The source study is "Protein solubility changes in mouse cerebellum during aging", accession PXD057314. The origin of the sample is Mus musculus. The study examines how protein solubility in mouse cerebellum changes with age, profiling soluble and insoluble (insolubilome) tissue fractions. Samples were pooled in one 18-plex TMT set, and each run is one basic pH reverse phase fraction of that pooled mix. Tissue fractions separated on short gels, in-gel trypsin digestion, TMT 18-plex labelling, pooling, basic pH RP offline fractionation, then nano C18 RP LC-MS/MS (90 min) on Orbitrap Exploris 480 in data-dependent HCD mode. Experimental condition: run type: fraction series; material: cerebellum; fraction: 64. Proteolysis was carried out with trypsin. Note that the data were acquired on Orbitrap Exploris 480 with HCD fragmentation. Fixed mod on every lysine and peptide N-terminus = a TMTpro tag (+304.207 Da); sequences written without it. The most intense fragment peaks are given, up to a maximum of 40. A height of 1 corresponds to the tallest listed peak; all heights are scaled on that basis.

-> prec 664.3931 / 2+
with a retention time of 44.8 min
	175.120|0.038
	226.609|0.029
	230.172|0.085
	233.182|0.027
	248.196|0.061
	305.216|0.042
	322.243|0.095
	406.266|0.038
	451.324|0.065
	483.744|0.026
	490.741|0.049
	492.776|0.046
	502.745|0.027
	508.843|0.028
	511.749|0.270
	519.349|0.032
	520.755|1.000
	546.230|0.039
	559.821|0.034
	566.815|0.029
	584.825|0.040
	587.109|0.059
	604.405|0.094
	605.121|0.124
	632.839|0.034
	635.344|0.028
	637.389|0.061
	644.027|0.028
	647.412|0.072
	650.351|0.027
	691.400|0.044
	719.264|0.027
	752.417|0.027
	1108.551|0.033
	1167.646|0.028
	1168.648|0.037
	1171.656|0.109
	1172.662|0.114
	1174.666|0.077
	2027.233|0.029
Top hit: TLGDGEK, 0.90
Modified residues: only the fixed ones | Chemical formula: C45[13C]14H100N10[15N]4O19 | Calculated mass: 1326.7640 Da | Bonds covered: 5 of 6 | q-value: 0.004 | Protein's organism: Mus musculus | Order taken from the database: G5-E6
Fragment assignments: [(305.216, "intact tag"), (406.266, "b1"), (451.324, "y1"), (519.349, "b2"), (637.389, "y3"), (691.400, "b4"), (752.417, "y4")]